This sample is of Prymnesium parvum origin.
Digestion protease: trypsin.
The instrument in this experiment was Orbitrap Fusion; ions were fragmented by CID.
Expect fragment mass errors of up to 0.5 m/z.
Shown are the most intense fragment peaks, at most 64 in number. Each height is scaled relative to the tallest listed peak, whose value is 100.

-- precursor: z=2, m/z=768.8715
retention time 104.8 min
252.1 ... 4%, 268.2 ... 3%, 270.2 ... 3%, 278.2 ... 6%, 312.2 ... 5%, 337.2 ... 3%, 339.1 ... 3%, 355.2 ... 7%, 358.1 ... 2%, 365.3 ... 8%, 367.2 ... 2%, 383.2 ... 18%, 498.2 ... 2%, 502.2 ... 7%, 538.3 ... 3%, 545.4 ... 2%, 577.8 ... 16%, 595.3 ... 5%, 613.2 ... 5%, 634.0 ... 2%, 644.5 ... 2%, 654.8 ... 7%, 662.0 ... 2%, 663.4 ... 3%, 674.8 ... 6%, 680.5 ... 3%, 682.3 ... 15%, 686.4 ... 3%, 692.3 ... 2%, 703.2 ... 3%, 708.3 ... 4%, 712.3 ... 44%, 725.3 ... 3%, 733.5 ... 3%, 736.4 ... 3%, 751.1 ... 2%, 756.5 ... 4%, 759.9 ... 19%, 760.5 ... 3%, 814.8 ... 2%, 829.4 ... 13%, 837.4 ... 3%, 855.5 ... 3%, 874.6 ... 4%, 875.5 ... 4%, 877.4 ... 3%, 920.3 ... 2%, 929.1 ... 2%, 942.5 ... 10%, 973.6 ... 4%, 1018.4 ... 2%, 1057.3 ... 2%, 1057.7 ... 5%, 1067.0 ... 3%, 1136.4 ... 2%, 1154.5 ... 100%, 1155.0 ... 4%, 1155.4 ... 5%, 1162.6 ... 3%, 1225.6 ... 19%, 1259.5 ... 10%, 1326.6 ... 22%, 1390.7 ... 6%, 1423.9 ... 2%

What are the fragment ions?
{"278.2": "y(2)", "312.2": "b(3)", "355.2": "a(4)", "365.3": "b(4)-H2O", "383.2": "b(4)", "538.3": "y(4)", "577.8": "y(10)^2+", "595.3": "b(6)", "682.3": "y(6)", "708.3": "b(7)", "712.3": "y(13)^2+", "759.9": "precursor-H2O^2+", "829.4": "y(7)", "837.4": "b(8)-H2O", "855.5": "b(8)", "942.5": "y(8)", "1136.4": "y(10)-H2O", "1154.5": "y(10)", "1225.6": "y(11)", "1259.5": "b(12)", "1326.6": "y(12)", "1390.7": "b(13)"}

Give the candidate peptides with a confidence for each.
LPTAPDLFGSMEMK
Estimated confidence: firm

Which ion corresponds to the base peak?
Peak m/z 1154.5 -> y(10): the last 10 residues (PDLFGSMEMK), charge 1+.